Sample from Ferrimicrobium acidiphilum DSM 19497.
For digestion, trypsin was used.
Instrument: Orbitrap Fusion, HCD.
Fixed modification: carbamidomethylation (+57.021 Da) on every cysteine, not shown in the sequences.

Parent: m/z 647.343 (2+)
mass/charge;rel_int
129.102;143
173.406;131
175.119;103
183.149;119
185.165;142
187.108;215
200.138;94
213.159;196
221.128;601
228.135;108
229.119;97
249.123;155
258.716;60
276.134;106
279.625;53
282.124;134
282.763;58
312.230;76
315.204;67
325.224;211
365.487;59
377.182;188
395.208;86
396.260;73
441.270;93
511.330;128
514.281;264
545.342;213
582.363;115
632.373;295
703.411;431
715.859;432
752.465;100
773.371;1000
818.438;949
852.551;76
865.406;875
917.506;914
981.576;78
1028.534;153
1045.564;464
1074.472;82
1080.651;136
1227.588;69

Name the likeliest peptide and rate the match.
TFQVDASGLSLR
Conf.: confident
Alternatives: n/a

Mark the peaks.
175.119 is y1; 545.342 is y5; 632.373 is y6; 703.411 is y7; 818.438 is y8; 917.506 is y9; 1045.564 is y10; 249.123 is b2; 377.182 is b3; 1028.534 is y10-NH3; 514.281 is y10-H2O++; 221.128 is a2; 200.138 is internal QV-CO; 228.135 is internal QV; 276.134 is internal FQ

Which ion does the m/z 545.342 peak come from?
The peak at m/z 545.342 is y5: the last 5 residues (GLSLR), charge 1+.

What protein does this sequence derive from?
Inner membrane protein YccS (yccS1, A0A0D8FUV6), residues 12 to 23.

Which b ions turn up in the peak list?
b2 and b3.